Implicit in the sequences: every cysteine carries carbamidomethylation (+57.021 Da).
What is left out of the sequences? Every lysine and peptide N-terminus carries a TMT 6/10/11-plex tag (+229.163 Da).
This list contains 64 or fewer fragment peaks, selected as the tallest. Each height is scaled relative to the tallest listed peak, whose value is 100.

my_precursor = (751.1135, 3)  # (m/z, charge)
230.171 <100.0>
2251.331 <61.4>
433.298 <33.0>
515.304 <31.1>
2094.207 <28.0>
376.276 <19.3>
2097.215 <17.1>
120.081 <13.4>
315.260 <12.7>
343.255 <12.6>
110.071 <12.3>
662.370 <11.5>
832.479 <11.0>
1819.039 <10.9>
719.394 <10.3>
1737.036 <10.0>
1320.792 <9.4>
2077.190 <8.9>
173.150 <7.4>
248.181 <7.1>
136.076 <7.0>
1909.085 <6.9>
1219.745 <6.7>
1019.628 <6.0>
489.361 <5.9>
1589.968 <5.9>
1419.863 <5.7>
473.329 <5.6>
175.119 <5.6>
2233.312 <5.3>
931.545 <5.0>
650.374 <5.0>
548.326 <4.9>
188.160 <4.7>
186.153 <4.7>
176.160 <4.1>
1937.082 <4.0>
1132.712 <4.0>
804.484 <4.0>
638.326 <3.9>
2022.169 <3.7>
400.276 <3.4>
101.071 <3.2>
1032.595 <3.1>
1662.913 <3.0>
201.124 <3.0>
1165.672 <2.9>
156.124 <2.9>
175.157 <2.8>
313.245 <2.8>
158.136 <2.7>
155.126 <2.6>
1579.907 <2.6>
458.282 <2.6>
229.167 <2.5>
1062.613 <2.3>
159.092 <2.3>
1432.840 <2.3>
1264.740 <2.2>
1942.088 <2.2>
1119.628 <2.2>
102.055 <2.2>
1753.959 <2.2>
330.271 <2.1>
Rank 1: IGDFGLVTSLKNDGK
Chance of being right: 0.99
Modifications: only the fixed ones
Share of listed intensity explained: 68%
Taxon: Homo sapiens
Precursor neutral mass: 2250.319 Da
Identified fragments:
y1: 376.276
y2: 433.298
y3: 548.326
y5: 1019.628
y6: 1132.712
y7: 1219.745
y8: 1320.792
y9: 1419.863
y12: 1737.036
y14: 1909.085
b1: 343.255
b2: 400.276
b3: 515.304
b4: 662.370
b5: 719.394
b6: 832.479
b7: 931.545
b8: 1032.595
b9: 1119.628
b11: 1589.968
b13: 1819.039
a1: 315.260
a6: 804.484
prec: 2251.331
VT internal: 201.124
F immonium: 120.081
tag ion: 230.171

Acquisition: Sample from Homo sapiens. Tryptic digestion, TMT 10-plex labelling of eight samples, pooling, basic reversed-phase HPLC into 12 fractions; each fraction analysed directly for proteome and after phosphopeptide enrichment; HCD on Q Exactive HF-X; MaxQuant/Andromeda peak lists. Sample details: strain: iPSC line with NKX2-1 GFP and SFTPC tdTomato reporters; material: iPSC-derived alveolar epithelial type 2 cells; genotype: doxycycline-inducible KRAS G12D in AAVS1; extract: whole proteome; tmt mix: doxycycline vs vehicle. Protein cleavage by trypsin. Mass spectrometer used: Q Exactive HF-X. Peaks come from MaxQuant's processed lists, in which most multiply charged fragments are given as 1+.